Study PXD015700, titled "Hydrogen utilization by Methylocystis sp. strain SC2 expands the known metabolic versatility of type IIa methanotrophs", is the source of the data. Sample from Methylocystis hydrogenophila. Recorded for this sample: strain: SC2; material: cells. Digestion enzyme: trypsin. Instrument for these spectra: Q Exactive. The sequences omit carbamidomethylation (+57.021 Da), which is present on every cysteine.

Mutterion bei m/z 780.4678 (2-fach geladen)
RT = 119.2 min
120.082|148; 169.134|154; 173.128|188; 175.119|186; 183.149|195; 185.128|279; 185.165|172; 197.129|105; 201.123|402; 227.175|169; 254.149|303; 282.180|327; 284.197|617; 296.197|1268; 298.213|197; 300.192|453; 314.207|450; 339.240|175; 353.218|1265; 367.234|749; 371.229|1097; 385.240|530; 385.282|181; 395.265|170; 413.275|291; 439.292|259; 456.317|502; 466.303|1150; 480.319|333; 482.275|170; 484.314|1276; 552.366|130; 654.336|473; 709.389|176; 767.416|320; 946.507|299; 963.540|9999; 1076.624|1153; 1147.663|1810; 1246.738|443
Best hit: LSLVAIPVLGGAFFR
Estimated probability: 0.99
Modifications: none; Bonds covered: 8 of 14; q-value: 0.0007; Neutral mass: 1558.921 Da
Marked peaks: imm. F at 120.082; PV-CO internal at 169.134; a2 at 173.128; y1 at 175.119; AI internal at 185.128; PV internal at 197.129; b2 at 201.123; AIP internal at 282.180; LVA internal at 284.197; b3-H2O at 296.197; SLV internal at 300.192; b3 at 314.207; PVLG internal at 367.234; SLVA internal at 371.229; a4 at 385.282; b4-H2O at 395.265; b4 at 413.275; a5 at 456.317; b5-H2O at 466.303; y9++ at 482.275; b5 at 484.314; y6 at 654.336; y7 at 767.416; y9-NH3 at 946.507; y9 at 963.540; y10 at 1076.624; y11 at 1147.663; y12 at 1246.738